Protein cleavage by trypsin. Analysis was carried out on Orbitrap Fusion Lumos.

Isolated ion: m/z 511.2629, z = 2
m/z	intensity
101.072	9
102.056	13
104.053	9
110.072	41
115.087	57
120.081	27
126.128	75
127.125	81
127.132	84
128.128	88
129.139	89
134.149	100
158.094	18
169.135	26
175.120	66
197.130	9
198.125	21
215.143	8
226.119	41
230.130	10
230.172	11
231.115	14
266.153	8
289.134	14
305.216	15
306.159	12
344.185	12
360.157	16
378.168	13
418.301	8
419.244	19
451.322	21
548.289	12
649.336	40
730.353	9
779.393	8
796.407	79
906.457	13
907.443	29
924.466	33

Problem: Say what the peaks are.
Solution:
y1 +R: 175.120
y2 +M: 306.159
y3 +L: 419.244
y4 +E: 548.289
y5 +T: 649.336
y6 +F: 796.407
y7 +Q: 924.466
b2 +PQ: 226.119
y1-NH3: 158.094
y2-NH3: 289.134
y7-H2O: 906.457
y7-NH3: 907.443
a2: 198.125
TEL internal: 344.185
FTE-H2O internal: 360.157
FTE internal: 378.168
immonium Q: 101.072
immonium E: 102.056
immonium M: 104.053
immonium F: 120.081

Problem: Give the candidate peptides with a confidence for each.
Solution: PQFTELMR - 99%

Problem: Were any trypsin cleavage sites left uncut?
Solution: No site was missed.

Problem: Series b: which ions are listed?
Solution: b2.

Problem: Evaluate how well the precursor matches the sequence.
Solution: Calculated m/z 511.2604 implies an error of +4.9 ppm.

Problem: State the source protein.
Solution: Citrate synthase, mitochondrial (Cs, Q9CZU6), residues 249 to 256; it is shared, with other genes numbering 1.